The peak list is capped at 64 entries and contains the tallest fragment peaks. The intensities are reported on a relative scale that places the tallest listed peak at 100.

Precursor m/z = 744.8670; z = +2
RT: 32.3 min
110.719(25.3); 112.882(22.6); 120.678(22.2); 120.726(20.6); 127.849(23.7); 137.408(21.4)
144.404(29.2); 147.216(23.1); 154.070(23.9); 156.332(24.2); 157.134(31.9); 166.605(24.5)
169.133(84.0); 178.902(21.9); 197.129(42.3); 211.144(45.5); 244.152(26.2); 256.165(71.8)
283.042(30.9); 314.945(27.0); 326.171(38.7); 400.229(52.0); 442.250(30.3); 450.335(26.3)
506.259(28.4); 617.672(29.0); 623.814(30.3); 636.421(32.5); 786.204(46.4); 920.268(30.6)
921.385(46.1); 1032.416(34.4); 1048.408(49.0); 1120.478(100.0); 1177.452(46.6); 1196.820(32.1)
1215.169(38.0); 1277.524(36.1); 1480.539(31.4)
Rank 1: LAAIAQGEEEGSGTR (0.60)
Measured neutral mass: 1487.719 Da
Peak assignments: y11 (1120.478); b3 (256.165); y9 (921.385); y10-NH3 (1032.416); a2 (157.134)

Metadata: Material from Sparus aurata was analysed. Sample conditions: material: liver; trial: hypoxia; time: 48 h. Proteins were subjected to digestion with trypsin. Recorded on Q Exactive.